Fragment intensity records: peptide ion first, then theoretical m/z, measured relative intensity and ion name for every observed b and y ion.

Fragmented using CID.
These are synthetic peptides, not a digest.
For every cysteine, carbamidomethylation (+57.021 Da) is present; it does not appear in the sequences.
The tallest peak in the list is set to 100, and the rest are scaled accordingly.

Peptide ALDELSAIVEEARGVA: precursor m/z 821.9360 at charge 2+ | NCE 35
```text
300.155 ... 2 b3
402.246 ... 5 y4
429.198 ... 8 b4
472.264 ... 1 y9++
473.283 ... 8 y5
542.282 ... 9 b5
551.299 ... 1 y11++
602.326 ... 14 y6
607.841 ... 2 y12++
629.314 ... 10 b6
672.362 ... 9 y13++
699.367 ... 19 b13++
700.351 ... 17 b7
727.878 ... 37 b14++
729.875 ... 6 y14++
731.368 ... 33 y7
777.412 ... 100 b15++
786.417 ... 13 y15++
813.435 ... 19 b8
830.437 ... 39 y8
912.504 ... 11 b9
943.521 ... 26 y9
1014.558 ... 22 y10
1041.546 ... 9 b10
1101.590 ... 29 y11
1170.589 ... 5 b11
1214.674 ... 27 y12
1241.626 ... 4 b12
1343.717 ... 2 y13
1397.727 ... 4 b13
1454.749 ... 2 b14
1458.743 ... 6 y14
```

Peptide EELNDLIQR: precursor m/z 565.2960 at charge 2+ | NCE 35
```text
175.119 ... 14 y1
259.092 ... 10 b2
265.176 ... 5 y4++
303.178 ... 100 y2
322.690 ... 1 y5++
372.177 ... 6 b3
379.711 ... 6 y6++
416.262 ... 84 y3
436.253 ... 33 y7++
486.219 ... 6 b4
500.775 ... 5 y8++
529.346 ... 50 y4
601.246 ... 5 b5
644.373 ... 45 y5
714.330 ... 5 b6
758.416 ... 51 y6
827.415 ... 9 b7
871.500 ... 25 y7
955.473 ... 5 b8
1000.542 ... 1 y8
```

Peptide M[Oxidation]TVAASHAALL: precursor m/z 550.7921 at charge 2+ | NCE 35
```text
245.186 ... 17 y2
249.090 ... 11 b2
316.223 ... 2 y3
348.159 ... 10 b3
357.666 ... 1 b7++
387.260 ... 17 y4
393.184 ... 3 b8++
419.196 ... 14 b4
426.751 ... 3 y9++
428.703 ... 31 b9++
477.274 ... 19 y10++
485.245 ... 100 b10++
490.233 ... 3 b5
524.319 ... 5 y5
577.265 ... 1 b6
611.351 ... 7 y6
682.388 ... 8 y7
714.324 ... 4 b7
753.425 ... 30 y8
785.361 ... 5 b8
852.494 ... 12 y9
856.398 ... 61 b9
969.482 ... 16 b10
```

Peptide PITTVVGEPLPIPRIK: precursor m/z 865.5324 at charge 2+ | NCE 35
```text
312.192 ... 8 b3
413.239 ... 6 b4
416.298 ... 2 y3
512.308 ... 13 b5
513.351 ... 60 y4
609.882 ... 3 y11++
611.376 ... 18 b6
626.435 ... 4 y5
659.416 ... 4 y12++
668.398 ... 4 b7
709.940 ... 5 y13++
723.488 ... 56 y6
735.938 ... 6 b14++
760.464 ... 28 y14++
792.480 ... 11 b15++
797.440 ... 31 b8
817.006 ... 4 y15++
836.572 ... 6 y7
894.493 ... 3 b9
933.624 ... 100 y8
1007.577 ... 17 b10
1062.667 ... 18 y9
1104.630 ... 4 b11
1119.688 ... 79 y10
1217.714 ... 30 b12
1218.757 ... 81 y11
1314.767 ... 2 b13
1317.825 ... 9 y12
1418.873 ... 7 y13
1470.868 ... 2 b14
1519.921 ... 5 y14
1583.952 ... 2 b15
```

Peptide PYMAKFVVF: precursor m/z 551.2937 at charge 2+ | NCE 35
```text
166.086 ... 25 y1
261.123 ... 29 b2
265.155 ... 16 y2
296.152 ... 1 b5++
320.197 ... 1 y5++
364.223 ... 2 y3
392.164 ... 11 b3
419.220 ... 15 b7++
421.236 ... 4 y7++
463.201 ... 17 b4
468.754 ... 100 b8++
502.767 ... 3 y8++
511.292 ... 10 y4
591.296 ... 9 b5
639.386 ... 13 y5
710.424 ... 18 y6
738.364 ... 4 b6
837.433 ... 34 b7
841.464 ... 54 y7
936.501 ... 63 b8
1004.527 ... 7 y8
```